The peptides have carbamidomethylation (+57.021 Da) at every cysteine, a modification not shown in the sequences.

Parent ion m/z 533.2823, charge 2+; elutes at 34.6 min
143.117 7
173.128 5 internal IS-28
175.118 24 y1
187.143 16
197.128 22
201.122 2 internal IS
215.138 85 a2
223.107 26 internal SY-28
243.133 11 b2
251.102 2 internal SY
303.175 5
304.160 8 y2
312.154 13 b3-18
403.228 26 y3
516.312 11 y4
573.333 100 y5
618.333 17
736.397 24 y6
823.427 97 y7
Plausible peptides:
* EISYGLVER	99%
Formula: C47H76N12O16 | Calculated mass: 1064.5502 Da | Precursor mass error: -0.2 ppm | Share of listed intensity explained: 87% | Bond coverage: 7 of 8 | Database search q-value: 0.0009 | Measured neutral mass: 1064.550 Da | Residues whose order the peaks leave open: E1-I2

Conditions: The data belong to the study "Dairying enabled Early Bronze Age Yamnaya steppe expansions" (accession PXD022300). Sample details: organism: Homo sapiens; material: dental calculus (ancient). The enzyme used for digestion was trypsin. MS instrument: Q Exactive HF.